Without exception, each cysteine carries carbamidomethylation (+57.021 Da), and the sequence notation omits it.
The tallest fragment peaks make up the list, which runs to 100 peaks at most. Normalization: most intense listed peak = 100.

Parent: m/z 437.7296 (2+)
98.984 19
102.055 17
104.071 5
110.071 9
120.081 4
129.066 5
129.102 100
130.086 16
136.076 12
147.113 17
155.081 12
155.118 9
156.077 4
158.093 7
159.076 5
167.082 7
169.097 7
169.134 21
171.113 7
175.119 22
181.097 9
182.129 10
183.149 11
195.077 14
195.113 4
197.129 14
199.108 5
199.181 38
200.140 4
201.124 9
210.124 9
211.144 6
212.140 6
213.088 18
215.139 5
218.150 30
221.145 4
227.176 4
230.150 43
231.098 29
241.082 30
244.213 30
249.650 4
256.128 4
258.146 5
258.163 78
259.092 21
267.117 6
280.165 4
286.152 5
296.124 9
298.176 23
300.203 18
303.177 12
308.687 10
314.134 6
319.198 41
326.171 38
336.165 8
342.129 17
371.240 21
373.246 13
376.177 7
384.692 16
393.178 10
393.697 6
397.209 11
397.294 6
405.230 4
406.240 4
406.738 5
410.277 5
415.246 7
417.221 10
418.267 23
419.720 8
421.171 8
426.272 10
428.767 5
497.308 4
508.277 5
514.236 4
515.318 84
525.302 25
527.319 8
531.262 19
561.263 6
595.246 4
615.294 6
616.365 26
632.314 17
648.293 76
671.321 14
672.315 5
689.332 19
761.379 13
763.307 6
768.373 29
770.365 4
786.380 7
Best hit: EETPVTKA - almost certain, 99%
Mods: none; Chemical formula: C37H63N9O15; Precursor error: +0.3 ppm; Bond coverage: 5 of 7; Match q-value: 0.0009; Protein match: Enhancer binding protein-2, putative (EHI_182670, C4LV48); Residues: 222-229; Order taken from the database: K7-A8
Annotation:
  218.150 y2 +KA
  319.198 y3 +T
  418.267 y4 +V
  515.318 y5 +P
  258.163 y5^2+
  616.365 y6 +T
  308.687 y6^2+
  259.092 b2 +EE
  201.124 y2-NH3
  497.308 y5-H2O
  249.650 y5-NH3^2+
  241.082 b2-H2O
  342.129 b3-H2O
  768.373 b7-NH3
  384.692 b7-NH3^2+
  102.055 a1
  231.098 a2
  280.165 internal TPV-H2O
  298.176 internal TPV
  426.272 internal PVTK
Probable second peptide in the scan: KAPLDPGTNNQR [z=3] - y1 175.119, b2 200.140, y2 303.177, b4 410.277, y3 417.221, b5 525.302, y4 531.262, y5 632.314, y6 689.332, y7 786.380

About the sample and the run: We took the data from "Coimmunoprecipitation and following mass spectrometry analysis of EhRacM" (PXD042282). The sample is from Entamoeba histolytica HM-1:IMSS. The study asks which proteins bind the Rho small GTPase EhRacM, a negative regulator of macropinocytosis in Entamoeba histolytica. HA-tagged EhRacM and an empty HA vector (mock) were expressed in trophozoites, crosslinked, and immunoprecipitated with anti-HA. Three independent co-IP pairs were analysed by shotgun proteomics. Experimental condition: strain: HM-1:IMSS; material: trophozoites; genotype: empty vector (pEhEx-HA mock); treatment: DSP crosslinking; medium: BIS medium; extract: anti-HA co-immunoprecipitation eluate. The digestion used trypsin. The data come from Orbitrap Fusion Lumos.